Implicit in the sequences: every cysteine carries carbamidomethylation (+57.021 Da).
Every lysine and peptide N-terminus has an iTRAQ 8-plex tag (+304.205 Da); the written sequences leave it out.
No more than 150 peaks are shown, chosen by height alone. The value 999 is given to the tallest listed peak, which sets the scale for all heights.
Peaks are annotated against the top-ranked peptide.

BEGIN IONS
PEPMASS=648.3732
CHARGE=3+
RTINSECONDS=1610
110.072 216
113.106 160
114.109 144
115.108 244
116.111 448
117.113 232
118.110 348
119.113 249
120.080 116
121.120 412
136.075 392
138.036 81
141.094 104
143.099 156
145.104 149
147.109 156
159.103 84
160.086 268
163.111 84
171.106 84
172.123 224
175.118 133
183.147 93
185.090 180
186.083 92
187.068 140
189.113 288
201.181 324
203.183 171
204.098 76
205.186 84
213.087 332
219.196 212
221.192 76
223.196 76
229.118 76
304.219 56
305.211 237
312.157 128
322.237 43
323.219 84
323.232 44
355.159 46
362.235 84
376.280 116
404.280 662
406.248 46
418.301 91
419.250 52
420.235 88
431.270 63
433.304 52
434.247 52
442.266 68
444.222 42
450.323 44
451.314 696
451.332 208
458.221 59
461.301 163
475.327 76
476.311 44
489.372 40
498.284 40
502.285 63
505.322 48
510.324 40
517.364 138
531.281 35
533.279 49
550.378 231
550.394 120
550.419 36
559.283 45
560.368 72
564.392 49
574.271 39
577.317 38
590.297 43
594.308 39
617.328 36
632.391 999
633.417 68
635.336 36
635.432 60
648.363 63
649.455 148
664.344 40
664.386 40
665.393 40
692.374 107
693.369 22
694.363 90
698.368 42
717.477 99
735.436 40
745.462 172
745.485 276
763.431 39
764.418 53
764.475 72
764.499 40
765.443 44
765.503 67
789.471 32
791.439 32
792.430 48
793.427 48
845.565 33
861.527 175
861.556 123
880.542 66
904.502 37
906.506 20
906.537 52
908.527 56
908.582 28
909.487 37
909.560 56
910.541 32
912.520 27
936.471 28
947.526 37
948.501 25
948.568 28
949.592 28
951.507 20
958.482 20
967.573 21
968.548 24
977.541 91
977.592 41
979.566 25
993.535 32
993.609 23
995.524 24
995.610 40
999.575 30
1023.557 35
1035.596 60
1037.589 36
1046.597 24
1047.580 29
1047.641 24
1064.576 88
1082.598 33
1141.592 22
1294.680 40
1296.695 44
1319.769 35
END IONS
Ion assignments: b3 = 632.391, y1 = 451.314, b1 = 404.280, tag reporter = 116.111, tag reporter = 121.120, Imm-Y = 136.075, tag reporter = 118.110, b4 = 745.485, tag reporter = 119.113, tag reporter = 115.108, cleaved tag = 305.211, tag reporter = 117.113, y5 = 861.527, tag reporter = 113.106, tag reporter = 114.109, b2 = 517.364, int PDV = 312.157, y2 = 550.394, a1 = 376.280, a4 = 717.477, b6-H2O = 977.541, b7-H2O = 1064.576, y4 = 764.475, a5 = 880.542, y5^2 = 431.270, y7 = 1035.596, b5 = 908.527, y1-H2O = 433.304, a2 = 489.372, b9 = 1294.680, b7 = 1082.598, y6 = 948.568
Peptide matches:
* VIDLYSSPDVVK (prob. 90%)
Elemental formula: C75[13C]14H147N19[15N]2O26
Calculated mass: 1942.1237 Da
Share of listed intensity explained: 44%
Cleavages seen: 11 of 11
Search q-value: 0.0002
Observed mass: 1942.098 Da

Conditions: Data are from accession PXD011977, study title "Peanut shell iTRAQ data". Sample: Arachis hypogaea. Digested with trypsin. Instrument used: TripleTOF 5600.